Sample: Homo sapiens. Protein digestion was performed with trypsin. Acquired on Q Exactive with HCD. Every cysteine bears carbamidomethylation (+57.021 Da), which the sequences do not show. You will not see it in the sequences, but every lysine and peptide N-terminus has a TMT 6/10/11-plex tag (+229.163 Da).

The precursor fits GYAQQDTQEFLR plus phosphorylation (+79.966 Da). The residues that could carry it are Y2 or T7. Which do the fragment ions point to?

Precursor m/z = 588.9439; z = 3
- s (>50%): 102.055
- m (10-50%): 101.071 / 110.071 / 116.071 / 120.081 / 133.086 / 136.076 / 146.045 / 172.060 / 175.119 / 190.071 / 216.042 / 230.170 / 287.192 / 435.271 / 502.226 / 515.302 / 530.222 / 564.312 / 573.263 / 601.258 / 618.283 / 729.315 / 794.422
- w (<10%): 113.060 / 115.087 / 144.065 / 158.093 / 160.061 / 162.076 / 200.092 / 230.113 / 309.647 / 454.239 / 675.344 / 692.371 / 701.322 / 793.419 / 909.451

A modification at Y2 accounts for b2 at 530.222, b3 at 601.258 and b4 at 729.315, whereas one at T7 does not. It is on Y2, making the peptide GY(+79.97)AQQDTQEFLR.

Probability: 99%
Peak labels:
* 175.119 = y1 +R
* 435.271 = y3 +FL
* 564.312 = y4 +E
* 692.371 = y5 +Q
* 793.419 = y6 +T
* 287.192 = b1 +G
* 530.222 = b2 +Y(+79.97)
* 601.258 = b3 +A
* 729.315 = b4 +Q
* 158.093 = y1-NH3
* 675.344 = y5-NH3
* 502.226 = a2
* 573.263 = a3
* 701.322 = a4
* 230.113 = internal-TQ
* 101.071 = imm(Q)
* 102.055 = imm(E)
* 120.081 = imm(F)
* 136.076 = imm(Y)
* 216.042 = imm(Y(ph))
* 230.170 = intact tag